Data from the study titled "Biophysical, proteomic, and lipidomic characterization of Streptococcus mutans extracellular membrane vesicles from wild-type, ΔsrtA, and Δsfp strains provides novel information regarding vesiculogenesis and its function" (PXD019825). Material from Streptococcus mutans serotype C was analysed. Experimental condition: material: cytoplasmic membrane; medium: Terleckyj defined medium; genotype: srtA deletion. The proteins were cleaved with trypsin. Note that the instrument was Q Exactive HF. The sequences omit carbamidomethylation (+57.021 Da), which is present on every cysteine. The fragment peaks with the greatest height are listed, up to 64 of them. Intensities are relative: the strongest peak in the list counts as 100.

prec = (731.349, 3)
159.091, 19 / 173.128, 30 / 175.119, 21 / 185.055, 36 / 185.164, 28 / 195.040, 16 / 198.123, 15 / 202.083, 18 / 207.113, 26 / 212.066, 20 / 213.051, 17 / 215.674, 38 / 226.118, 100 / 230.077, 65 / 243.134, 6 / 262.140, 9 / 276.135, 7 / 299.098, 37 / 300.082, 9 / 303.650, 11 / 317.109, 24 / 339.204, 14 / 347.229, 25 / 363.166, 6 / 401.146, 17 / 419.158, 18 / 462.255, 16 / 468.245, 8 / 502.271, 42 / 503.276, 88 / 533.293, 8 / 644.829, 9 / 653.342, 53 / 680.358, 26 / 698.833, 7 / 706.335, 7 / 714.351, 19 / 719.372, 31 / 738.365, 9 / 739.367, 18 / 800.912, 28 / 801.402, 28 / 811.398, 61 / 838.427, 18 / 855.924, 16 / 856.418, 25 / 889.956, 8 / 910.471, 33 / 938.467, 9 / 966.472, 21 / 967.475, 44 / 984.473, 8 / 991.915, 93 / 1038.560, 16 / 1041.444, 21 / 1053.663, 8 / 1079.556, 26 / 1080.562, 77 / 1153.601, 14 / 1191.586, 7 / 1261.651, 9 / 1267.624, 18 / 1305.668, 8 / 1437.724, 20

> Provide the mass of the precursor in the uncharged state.
2191.025 Da, found by subtracting 1.00728 from the m/z and multiplying the difference by 3.

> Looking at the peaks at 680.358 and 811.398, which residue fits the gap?
The separation is 131.040, consistent with methionine (M) at residue mass 131.040.

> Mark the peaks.
  347.229 y3
  462.255 y4
  533.293 y5
  680.358 y6
  811.398 y7
  910.471 y8
  1038.560 y9
  1153.601 y10
  1267.624 y11
  1437.724 y13
  719.372 y13^2
  800.912 y14^2
  938.467 y16^2
  230.077 b2
  317.109 b3
  855.924 y15-18^2
  856.418 y15-17^2
  212.066 b2-18
  213.051 b2-17
  299.098 b3-18
  300.082 b3-17
  202.083 a2
  363.166 int. SFQ

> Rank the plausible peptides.
DNSFQYGLNDKVMFADSIK
Certainty: confident

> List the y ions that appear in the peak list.
y3, y4, y5, y6, y7, y8, y9, y10, y11, y13, y14 and y16.